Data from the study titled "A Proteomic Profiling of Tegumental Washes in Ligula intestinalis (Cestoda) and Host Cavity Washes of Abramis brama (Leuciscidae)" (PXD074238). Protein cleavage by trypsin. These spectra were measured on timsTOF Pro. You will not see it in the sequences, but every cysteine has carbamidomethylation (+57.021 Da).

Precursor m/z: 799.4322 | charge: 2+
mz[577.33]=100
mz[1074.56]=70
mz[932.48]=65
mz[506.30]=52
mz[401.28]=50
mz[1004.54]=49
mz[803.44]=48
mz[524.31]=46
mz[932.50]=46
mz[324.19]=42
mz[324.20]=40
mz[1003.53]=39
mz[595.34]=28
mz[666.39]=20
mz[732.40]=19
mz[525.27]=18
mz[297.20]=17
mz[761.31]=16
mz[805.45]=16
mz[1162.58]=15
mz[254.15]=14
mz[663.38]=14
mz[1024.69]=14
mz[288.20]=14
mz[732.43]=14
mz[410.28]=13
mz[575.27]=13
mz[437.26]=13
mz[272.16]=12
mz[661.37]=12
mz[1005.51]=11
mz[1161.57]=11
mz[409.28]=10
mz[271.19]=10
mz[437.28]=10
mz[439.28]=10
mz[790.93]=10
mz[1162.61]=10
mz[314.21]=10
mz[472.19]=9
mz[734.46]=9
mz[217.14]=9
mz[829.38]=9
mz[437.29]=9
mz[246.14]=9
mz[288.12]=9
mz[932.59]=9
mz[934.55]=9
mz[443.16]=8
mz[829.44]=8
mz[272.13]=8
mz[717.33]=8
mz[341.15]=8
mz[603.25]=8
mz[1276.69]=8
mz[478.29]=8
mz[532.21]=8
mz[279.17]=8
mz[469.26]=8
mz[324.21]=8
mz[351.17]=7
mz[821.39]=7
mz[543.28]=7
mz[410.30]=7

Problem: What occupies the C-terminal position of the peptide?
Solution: Arginine (R)

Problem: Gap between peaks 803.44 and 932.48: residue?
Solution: The spacing of 129.04 matches glutamate (E), whose residue mass is 129.04.

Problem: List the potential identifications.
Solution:
1) [Gln->pyro-Glu]-QVLLSAAEAAEMILR, probability 99%

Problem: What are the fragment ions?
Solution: 254.15 is internal LSA-H2O, 272.16 is internal LSA, 288.20 is y2, 324.19 is b3, 401.28 is y3, 409.28 is a4, 437.28 is b4, 506.30 is b5-H2O, 524.31 is b5, 577.33 is b6-H2O, 595.34 is b6, 661.37 is y5, 666.39 is b7, 732.40 is y6, 790.93 is prec-NH3++, 803.44 is y7, 932.48 is y8, 1003.53 is y9, 1004.54 is y9 iso1, 1074.56 is y10, 1161.57 is y11, 1162.58 is y11 iso1

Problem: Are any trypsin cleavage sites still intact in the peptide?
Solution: No, none.

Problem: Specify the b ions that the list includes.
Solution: b3, b4, b5, b6 and b7.

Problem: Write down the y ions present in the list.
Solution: y2, y3, y5, y6, y7, y8, y9, y10 and y11.

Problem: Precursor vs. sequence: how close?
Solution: Referenced to the computed m/z of 799.4345, the error is -2.9 ppm.